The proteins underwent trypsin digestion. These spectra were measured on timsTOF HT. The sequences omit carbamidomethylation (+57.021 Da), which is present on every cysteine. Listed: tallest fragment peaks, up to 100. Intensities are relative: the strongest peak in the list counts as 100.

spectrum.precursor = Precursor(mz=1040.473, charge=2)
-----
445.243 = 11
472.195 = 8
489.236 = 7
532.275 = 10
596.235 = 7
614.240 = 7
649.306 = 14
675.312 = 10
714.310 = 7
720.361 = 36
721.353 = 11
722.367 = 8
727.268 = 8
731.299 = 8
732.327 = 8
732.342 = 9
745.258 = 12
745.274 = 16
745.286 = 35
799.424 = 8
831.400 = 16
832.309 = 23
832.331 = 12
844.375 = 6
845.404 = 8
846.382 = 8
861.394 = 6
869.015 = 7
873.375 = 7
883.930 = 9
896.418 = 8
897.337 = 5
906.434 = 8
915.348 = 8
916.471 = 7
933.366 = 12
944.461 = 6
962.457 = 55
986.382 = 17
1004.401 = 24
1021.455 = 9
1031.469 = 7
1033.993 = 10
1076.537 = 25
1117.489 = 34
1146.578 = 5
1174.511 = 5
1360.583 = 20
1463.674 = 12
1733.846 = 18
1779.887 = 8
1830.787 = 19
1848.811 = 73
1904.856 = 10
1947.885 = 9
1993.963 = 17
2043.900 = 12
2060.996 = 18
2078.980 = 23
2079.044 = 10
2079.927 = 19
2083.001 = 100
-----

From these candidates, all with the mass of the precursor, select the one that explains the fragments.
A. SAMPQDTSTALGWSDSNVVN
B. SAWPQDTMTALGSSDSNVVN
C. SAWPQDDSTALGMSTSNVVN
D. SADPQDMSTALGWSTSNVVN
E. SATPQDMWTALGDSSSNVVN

D

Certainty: secure, 99%
Explained peaks: y4 445.243; y5 532.275; y7 720.361; y8 906.434; y10 1076.537; b6 614.240; b7 745.286; b8 832.309; b9 933.366; b10 1004.401; b11 1117.489; b12 1174.511; b13 1360.583; b18 1848.811; b19 1947.885; y18-NH3 1904.856; b6-H2O 596.235; b7-H2O 727.268; b9-H2O 915.348; b10-H2O 986.382; b18-H2O 1830.787; parent-H2O^2+ 1031.469; parent 2079.927